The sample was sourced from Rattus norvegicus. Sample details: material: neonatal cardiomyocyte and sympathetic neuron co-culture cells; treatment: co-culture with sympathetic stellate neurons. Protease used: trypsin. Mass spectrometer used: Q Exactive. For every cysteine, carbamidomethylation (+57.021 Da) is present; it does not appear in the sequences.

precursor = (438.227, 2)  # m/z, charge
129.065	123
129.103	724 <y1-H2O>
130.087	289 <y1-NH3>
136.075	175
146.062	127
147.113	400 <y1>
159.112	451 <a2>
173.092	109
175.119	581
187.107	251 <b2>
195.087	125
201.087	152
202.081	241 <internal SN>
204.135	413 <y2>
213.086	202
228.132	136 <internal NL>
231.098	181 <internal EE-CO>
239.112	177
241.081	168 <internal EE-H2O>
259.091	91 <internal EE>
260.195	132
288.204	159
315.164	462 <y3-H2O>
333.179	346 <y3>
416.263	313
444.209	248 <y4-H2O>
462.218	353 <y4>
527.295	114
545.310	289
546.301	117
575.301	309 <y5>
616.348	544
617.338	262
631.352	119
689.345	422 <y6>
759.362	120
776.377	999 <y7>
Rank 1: VSNLEEGK
Est. probability: 99%
Modifications: none | Elemental formula: C36H62N10O15 | Calculated monoisotopic mass: 874.4396 Da | Intensity explained: 62% | Cleavages seen: 7 of 7